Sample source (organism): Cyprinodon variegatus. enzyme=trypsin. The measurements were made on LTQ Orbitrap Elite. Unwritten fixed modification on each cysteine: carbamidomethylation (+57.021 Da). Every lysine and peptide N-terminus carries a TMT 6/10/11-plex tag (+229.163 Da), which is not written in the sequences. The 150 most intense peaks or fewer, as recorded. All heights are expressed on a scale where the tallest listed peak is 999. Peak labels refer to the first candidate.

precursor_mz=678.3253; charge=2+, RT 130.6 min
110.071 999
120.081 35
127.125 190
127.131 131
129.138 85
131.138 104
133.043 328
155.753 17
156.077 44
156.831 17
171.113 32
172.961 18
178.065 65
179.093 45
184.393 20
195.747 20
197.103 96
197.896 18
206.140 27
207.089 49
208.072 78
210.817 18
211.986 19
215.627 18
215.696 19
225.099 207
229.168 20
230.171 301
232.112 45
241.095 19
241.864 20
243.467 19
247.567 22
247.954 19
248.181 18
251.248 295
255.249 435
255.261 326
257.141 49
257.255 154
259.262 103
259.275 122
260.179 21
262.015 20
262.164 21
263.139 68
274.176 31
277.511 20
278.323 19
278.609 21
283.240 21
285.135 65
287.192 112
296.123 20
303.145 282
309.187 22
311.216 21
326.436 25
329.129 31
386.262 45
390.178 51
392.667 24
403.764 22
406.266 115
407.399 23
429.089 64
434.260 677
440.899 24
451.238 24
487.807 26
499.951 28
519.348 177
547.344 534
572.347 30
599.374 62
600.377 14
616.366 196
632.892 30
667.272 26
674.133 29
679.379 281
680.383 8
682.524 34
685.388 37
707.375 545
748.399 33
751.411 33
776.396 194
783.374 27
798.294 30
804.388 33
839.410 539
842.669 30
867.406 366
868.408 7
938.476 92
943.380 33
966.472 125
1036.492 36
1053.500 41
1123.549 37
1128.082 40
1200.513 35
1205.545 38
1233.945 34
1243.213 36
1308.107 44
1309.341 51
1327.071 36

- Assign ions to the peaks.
  m/z 110.071: immonium H
m/z 434.260: b2
m/z 707.375: b4
m/z 839.410: a5
m/z 547.344: b3
m/z 867.406: b5
m/z 133.043: immonium C(cam)
m/z 230.171: whole tag
m/z 303.145: y2
m/z 679.379: a4
m/z 225.099: int(SH)
m/z 127.125: reporter
m/z 519.348: a3
m/z 127.131: reporter
m/z 966.472: b6
m/z 406.266: a2
m/z 287.192: b1
m/z 131.138: reporter
m/z 197.103: int(SH-CO)
m/z 938.476: a6
m/z 129.138: reporter
m/z 285.135: y2-H2O
m/z 390.178: y3
m/z 207.089: int(SH-H2O)
m/z 1053.500: b7
m/z 120.081: immonium F
m/z 680.383: a4 13C
m/z 868.408: b5 13C

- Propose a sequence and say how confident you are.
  {"GFLCCVSHF": "high, 99%"}

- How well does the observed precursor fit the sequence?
  The deviation from the calculated m/z of 678.3255 is -0.3 ppm.